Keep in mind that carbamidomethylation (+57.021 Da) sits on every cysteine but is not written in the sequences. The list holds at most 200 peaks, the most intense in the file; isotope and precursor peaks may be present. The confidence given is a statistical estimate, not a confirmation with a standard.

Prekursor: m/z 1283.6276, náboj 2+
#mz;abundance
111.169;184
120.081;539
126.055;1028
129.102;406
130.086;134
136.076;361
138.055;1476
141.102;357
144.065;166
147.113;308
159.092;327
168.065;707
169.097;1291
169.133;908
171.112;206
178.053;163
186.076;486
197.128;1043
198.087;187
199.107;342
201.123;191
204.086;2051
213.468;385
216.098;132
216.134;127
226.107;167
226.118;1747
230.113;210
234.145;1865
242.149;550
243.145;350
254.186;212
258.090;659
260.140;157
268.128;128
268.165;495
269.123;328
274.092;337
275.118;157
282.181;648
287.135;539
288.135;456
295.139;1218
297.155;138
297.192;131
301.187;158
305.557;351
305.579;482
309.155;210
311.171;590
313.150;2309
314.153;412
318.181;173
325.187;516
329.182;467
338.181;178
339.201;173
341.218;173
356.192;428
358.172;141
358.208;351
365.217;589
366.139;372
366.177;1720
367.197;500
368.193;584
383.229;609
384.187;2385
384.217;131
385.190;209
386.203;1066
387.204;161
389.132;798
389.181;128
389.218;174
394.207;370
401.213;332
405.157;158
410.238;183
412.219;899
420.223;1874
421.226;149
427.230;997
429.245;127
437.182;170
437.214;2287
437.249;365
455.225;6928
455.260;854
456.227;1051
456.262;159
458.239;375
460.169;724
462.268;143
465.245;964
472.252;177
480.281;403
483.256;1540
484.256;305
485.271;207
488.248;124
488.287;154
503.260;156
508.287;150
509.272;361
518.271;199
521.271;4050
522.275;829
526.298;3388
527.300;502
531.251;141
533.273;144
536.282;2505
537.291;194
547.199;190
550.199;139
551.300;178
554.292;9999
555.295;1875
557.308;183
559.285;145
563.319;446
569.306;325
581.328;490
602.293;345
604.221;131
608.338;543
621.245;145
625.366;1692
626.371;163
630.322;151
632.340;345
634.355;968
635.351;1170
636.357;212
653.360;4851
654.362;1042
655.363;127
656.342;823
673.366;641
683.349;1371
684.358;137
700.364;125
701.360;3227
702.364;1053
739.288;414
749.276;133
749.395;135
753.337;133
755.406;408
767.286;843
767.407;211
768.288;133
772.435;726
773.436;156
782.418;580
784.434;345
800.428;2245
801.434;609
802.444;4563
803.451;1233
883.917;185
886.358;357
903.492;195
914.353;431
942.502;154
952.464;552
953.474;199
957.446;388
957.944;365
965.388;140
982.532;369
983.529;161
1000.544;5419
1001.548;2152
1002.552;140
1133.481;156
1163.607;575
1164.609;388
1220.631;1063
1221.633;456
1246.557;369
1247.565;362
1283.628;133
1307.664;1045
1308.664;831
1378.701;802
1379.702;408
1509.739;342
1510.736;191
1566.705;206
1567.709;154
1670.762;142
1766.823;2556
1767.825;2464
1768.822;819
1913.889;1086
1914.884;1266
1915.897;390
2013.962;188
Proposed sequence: VPAGSAAVFPCMASGYPTPAITWSK
Posterior probability: 99%
Alternative assignments: none
PTMs: only the fixed ones | Elemental formula: C117H176N28O33S2 | Precursor mass error: +0.4 ppm | Cleavages seen: 21 of 24 | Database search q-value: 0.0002 | Source protein: Basement membrane-specific heparan sulfate proteoglycan core protein (Hspg2, Q05793) | Protein positions: 2907-2931 | Species: Mus musculus | Observed mass: 2565.241 Da | Order taken from the database: V1-P2, P10-C11, P19-A20
Peak identities: imm(F) (120.081); y1-H2O (129.102); y1-NH3 (130.086); imm(Y) (136.076); internal PA-CO (141.102); y1 (147.113); imm(W) (159.092); internal PA (169.097); a2 (169.133); internal AV (171.112); b2 (197.128); internal AGS-H2O (198.087); internal PT (199.107); internal AGS (216.098); y2-H2O (216.134); internal PAG (226.118); internal SAA (230.113); y2 (234.145); internal AAV (242.149); internal PC (258.090); internal TW-CO (260.140); b3 (268.165); internal PAI (282.181); internal AGSA (287.135); internal TW (288.135); a4 (297.192); internal PAGS (313.150); internal PAGS isotope (314.153); internal AVF (318.181); b4 (325.187); internal SAAV (329.182); internal PTPA (367.197); internal TPAI (383.229); internal PAGSA (384.187); internal PAGSA isotope (385.190); internal PCM (389.132); internal AAVF (389.218); b5-H2O (394.207); internal FPC (405.157); b5 (412.219); y3 (420.223); y3 isotope (421.226); internal PAGSAA (455.225); a6 (455.260); internal PAGSAA isotope (456.227); a6 isotope (456.262); internal PCMA (460.169); b6-H2O (465.245); internal AITW (472.252); internal PTPAI (480.281); b6 (483.256); b6 isotope (484.256); internal ITWS (488.248); y4-H2O (503.260); y4 (521.271); y4 isotope (522.275); a7 (526.298); a7 isotope (527.300); b7-H2O (536.282); internal PCMAS (547.199); b7 (554.292); b7 isotope (555.295); internal PAITW (569.306); internal PTPAIT (581.328); internal PCMASG (604.221); a8 (625.366); a8 isotope (626.371); y5 (634.355); b8-H2O (635.351); b8-H2O isotope (636.357); b8 (653.360); b8 isotope (654.362); b8 2nd isotope (655.363); internal PAITWS (656.342); a9 (772.435); a9 isotope (773.436); b9-H2O (782.418); y7-H2O (784.434); b9 (800.428); b9 isotope (801.434); y7 (802.444); y7 isotope (803.451); y16²⁺ (883.917); y8 (903.492); y17²⁺ (957.446); y17²⁺ isotope (957.944); y9-H2O (982.532); y9-H2O isotope (983.529); y9 (1000.544); y9 isotope (1001.548); y9 2nd isotope (1002.552); y10 (1163.607); y10 isotope (1164.609); y11 (1220.631); y11 isotope (1221.633); precursor²⁺ (1283.628); y12 (1307.664); y12 isotope (1308.664); y13 (1378.701); y13 isotope (1379.702); y14 (1509.739); y14 isotope (1510.736); b16 (1566.705); b16 isotope (1567.709); y16 (1766.823); y16 isotope (1767.825); y16 2nd isotope (1768.822); y17 (1913.889); y17 isotope (1914.884); y17 2nd isotope (1915.897)

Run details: The sample was prepared from Mus musculus. The sample was digested using trypsin. Fragmented using HCD.